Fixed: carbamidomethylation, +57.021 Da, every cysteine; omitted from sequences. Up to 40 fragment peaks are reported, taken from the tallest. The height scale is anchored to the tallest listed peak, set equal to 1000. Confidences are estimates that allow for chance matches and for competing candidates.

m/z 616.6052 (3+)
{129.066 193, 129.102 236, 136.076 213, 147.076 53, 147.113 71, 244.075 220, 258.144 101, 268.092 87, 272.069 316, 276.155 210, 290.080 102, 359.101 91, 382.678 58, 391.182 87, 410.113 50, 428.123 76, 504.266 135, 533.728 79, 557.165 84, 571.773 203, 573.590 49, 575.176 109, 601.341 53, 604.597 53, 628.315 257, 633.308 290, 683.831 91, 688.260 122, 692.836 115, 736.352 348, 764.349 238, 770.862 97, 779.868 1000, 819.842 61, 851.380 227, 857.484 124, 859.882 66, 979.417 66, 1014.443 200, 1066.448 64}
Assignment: ECSSELKYSMELDEK
P(correct): 0.99
Could also be: nothing close
Calculated mass: 1846.7965 Da; Error: -1.5 ppm; Intensity explained: 83%; Observed mass: 1846.794 Da
Fragment assignments:
mz,ion
129.10,y1-H2O
136.08,imm. Y
147.11,y1
258.14,y2-H2O
272.07,b2-H2O
276.16,y2
290.08,b2
359.10,b3-H2O
382.68,y6 2+
391.18,y3
504.27,y4
533.73,b9-H2O 2+
571.77,y9 2+
573.59,y14 3+
575.18,b5-H2O
628.32,y10 2+
633.31,y5
683.83,y11-H2O 2+
688.26,b6-H2O
692.84,y11 2+
736.35,y12 2+
764.35,y6
770.86,y13-H2O 2+
779.87,y13 2+
851.38,y7
859.88,y14 2+
979.42,b8-H2O
1014.44,y8
1066.45,b9-H2O

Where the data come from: Recorded for this sample: run type: standard. The fragmentation method was HCD. No biological sample was used; the peptides were synthesised.